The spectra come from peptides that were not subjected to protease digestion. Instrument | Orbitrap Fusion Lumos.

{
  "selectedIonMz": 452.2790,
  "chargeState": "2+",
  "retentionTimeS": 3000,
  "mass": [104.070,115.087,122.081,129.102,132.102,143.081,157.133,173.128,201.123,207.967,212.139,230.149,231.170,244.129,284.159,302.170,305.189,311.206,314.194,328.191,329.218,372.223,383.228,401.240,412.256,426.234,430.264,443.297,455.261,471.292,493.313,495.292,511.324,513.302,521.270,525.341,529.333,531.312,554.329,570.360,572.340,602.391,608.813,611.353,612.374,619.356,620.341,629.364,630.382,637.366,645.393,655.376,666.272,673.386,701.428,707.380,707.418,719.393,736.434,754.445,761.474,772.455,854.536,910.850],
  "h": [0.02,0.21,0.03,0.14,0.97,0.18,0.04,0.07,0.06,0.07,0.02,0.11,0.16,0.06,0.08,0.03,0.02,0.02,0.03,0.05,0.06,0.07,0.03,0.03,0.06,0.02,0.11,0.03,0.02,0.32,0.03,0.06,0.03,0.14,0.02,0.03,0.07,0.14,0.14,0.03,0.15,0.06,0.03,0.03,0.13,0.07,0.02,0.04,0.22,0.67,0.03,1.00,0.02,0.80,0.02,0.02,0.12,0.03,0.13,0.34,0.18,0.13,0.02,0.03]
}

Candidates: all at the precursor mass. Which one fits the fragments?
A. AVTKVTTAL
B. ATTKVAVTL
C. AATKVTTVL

AATKVTTVL, candidate C. Matches (b and y ions) = 3 for A, 3 for B and 10 for C.

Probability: 0.99
Peak annotations:
ion	m/z
a2	115.087
y1	132.102
b2	143.081
int. VT-CO	173.128
int. VT	201.123
int. TK-H2O	212.139
int. TK	230.149
y2	231.170
b3	244.129
int. VTT-H2O	284.159
int. VTT	302.170
int. TKV-H2O	311.206
b7-H2O++	328.191
int. TKV	329.218
b4	372.223
int. VTTV	401.240
int. TKVT	430.264
a5	443.297
b5	471.292
b6-H2O	554.329
b6	572.340
a7	645.393
b7-H2O	655.376
b7	673.386
b8-H2O	754.445
y7	761.474
b8	772.455